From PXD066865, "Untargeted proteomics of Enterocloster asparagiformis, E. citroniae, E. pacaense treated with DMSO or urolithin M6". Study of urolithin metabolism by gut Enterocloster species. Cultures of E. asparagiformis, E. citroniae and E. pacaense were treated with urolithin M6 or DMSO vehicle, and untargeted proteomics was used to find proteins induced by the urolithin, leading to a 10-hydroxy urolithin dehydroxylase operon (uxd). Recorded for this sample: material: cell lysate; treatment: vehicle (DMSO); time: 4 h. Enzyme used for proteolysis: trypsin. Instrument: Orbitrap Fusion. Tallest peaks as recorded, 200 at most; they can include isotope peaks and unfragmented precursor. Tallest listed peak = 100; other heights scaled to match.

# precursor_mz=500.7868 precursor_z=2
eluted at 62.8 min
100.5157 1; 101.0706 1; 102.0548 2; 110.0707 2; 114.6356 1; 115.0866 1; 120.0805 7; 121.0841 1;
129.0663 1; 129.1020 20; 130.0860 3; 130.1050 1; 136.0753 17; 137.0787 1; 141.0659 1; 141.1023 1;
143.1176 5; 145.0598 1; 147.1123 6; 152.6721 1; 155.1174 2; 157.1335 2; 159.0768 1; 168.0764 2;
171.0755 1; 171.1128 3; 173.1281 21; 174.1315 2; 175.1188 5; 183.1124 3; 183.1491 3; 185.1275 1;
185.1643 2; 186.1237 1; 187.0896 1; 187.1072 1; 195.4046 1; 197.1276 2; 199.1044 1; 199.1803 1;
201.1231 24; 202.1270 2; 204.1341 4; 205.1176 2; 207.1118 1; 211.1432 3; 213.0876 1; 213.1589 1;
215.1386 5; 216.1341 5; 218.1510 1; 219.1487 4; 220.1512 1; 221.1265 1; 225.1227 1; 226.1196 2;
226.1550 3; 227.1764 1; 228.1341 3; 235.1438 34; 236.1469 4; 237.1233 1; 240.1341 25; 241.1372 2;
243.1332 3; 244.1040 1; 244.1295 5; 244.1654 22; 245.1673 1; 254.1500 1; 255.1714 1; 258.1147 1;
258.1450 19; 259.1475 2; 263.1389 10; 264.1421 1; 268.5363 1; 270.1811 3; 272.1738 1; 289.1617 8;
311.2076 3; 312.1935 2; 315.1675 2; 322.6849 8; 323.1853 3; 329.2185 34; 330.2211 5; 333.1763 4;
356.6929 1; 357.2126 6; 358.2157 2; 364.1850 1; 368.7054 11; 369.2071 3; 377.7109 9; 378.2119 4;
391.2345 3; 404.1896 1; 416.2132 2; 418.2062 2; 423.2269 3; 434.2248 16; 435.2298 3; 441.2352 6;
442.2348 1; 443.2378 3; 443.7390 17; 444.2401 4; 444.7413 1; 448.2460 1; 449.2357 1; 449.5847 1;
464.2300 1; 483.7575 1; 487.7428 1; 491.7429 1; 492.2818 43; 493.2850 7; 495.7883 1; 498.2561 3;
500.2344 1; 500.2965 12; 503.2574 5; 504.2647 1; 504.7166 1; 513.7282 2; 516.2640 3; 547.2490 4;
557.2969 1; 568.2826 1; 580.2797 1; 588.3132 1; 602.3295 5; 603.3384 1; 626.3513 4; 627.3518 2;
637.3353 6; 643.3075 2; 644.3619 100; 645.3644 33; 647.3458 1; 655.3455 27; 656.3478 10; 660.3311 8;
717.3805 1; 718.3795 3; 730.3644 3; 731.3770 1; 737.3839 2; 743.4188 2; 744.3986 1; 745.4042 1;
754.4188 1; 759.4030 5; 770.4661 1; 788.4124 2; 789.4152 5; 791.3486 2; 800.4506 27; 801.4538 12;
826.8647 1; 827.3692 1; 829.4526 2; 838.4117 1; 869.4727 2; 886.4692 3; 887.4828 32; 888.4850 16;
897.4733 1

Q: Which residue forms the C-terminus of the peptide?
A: K = lysine.

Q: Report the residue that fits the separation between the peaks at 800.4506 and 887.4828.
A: Gap: 87.0322 | Match: serine (S) | Residue mass: 87.0320

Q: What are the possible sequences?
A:
* ISGVPITEGK (confidence 99%)

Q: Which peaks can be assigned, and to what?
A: y6 (644.36); a4 (329.22); y6 isotope (645.36); y9 (887.48); y8 (800.45); b3-18 (240.13); b2 (201.12); a2 (173.13); y1-18 (129.10); b3 (258.15); y9 isotope (888.49); y4 (434.22); y8 isotope (801.45); y6^2+ (322.68); internal-PITE (441.24); b4 (357.21); y1 (147.11); a4 isotope (330.22); internal-IT (215.14); internal-SGV (244.13); y2 (204.13); y3 (333.18); y6-18 (626.35); internal-PI-28 (183.15); internal-PITEG (498.26); y6^2+ isotope (323.19); b2-18 (183.11); internal-PI (211.14); y4 isotope (435.23); y1-17 (130.09); internal-PIT (312.19); b3-18 isotope (241.14); y3-18 (315.17); imm(E) (102.05); a2 isotope (174.13); internal-VP (197.13); b3 isotope (259.15); y6-18 isotope (627.35); internal-SGV-18 (226.12); y9-18 (869.47); b4 isotope (358.22); b2 isotope (202.13); y4-18 (416.21); y2-17 (187.11); y2-18 (186.12); y1-18 isotope (130.11); internal-PITE isotope (442.23); internal-SG (145.06); internal-GVP (254.15)

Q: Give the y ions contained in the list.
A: y1, y2, y3, y4, y6, y8 and y9.

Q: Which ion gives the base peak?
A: The peak at m/z 644.3619 is y6: the last 6 residues (PITEGK), charge 1+.